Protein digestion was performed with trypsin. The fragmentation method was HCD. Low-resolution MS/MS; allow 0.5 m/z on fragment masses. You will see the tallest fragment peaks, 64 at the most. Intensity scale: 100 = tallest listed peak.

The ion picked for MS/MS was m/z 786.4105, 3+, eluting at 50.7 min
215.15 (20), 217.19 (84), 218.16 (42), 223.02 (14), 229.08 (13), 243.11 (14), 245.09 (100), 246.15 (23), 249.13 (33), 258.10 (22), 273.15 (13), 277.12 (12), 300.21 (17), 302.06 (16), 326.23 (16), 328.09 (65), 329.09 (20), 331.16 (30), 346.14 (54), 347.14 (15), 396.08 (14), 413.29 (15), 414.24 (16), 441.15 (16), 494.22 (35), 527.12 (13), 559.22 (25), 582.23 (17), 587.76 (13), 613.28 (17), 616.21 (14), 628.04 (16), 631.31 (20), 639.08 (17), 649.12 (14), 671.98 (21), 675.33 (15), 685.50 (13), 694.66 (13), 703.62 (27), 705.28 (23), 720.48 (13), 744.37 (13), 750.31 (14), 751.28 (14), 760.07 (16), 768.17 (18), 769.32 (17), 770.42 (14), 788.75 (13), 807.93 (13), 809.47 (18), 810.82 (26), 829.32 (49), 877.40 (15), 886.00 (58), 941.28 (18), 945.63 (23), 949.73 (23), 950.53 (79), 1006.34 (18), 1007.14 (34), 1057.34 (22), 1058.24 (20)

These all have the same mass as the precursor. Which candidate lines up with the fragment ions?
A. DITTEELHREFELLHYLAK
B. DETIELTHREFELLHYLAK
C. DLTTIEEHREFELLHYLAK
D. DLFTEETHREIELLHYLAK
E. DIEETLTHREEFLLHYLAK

B fits best.

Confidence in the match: 99%
Fragment assignments: y2 (218.16); y3 (331.16); y4 (494.22); y5 (631.31); y6 (744.37); y13++ (829.32); y17++ (1057.34); b2 (245.09); b3 (346.14); b3-H2O (328.09); a2 (217.19); b10++ or y5-H2O (613.28)